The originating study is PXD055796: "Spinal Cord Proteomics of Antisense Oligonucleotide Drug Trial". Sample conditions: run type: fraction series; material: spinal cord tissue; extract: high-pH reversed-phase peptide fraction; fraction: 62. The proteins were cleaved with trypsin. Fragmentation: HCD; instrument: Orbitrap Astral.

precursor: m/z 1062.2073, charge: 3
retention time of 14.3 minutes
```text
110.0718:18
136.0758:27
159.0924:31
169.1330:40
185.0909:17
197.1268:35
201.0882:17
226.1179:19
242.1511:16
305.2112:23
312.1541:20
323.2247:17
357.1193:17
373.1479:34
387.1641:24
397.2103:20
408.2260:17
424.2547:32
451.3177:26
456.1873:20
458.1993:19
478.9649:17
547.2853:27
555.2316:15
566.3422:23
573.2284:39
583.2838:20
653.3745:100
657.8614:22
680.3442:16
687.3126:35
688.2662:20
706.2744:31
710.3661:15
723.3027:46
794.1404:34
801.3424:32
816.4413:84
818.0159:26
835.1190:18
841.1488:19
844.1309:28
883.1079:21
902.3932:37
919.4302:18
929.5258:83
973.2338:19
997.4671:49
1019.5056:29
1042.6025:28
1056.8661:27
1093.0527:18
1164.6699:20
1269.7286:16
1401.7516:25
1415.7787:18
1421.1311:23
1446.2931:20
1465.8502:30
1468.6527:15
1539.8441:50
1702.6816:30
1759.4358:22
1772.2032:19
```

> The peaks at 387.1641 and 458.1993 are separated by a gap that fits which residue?
The difference is 71.0352, which corresponds to alanine (A), residue mass 71.0371.

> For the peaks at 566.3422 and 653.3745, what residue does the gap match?
Difference 87.0323, in line with serine (S) (residue mass 87.0320).

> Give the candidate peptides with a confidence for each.
AEWADIDPVPQNDGPNPVVQIIYSDK[TMTpro]
How sure: confident
Other possibilities: n/a

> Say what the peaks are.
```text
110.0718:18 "?"
136.0758:27 "imm(Y)"
159.0924:31 "imm(W)"
169.1330:40 "?"
185.0909:17 "?"
197.1268:35 "?"
201.0882:17 "b2"
226.1179:19 "?"
242.1511:16 "?"
305.2112:23 "intact tag"
312.1541:20 "internal DPV"
323.2247:17 "?"
357.1193:17 "?"
373.1479:34 "internal WAD"
387.1641:24 "b3"
397.2103:20 "?"
408.2260:17 "?"
424.2547:32 "internal PVVQ"
451.3177:26 "y1"
456.1873:20 "?"
458.1993:19 "b4"
478.9649:17 "?"
547.2853:27 "?"
555.2316:15 "?"
566.3422:23 "y2"
573.2284:39 "b5"
583.2838:20 "?"
653.3745:100 "y3"
657.8614:22 "?"
680.3442:16 "?"
687.3126:35 "?"
688.2662:20 "?"
706.2744:31 "?"
710.3661:15 "?"
723.3027:46 "?"
794.1404:34 "?"
801.3424:32 "b7"
816.4413:84 "y4"
818.0159:26 "?"
835.1190:18 "?"
841.1488:19 "?"
844.1309:28 "?"
883.1079:21 "?"
902.3932:37 "?"
919.4302:18 "?"
929.5258:83 "y5"
973.2338:19 "?"
997.4671:49 "b9"
1019.5056:29 "?"
1042.6025:28 "y6"
1056.8661:27 "?"
1093.0527:18 "?"
1164.6699:20 "?"
1269.7286:16 "y8"
1401.7516:25 "?"
1415.7787:18 "?"
1421.1311:23 "?"
1446.2931:20 "?"
1465.8502:30 "y10"
1468.6527:15 "?"
1539.8441:50 "?"
1702.6816:30 "?"
1759.4358:22 "?"
1772.2032:19 "?"
```

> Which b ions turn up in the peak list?
b2, b3, b4, b5, b7 and b9.

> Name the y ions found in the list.
y1, y2, y3, y4, y5, y6, y8 and y10.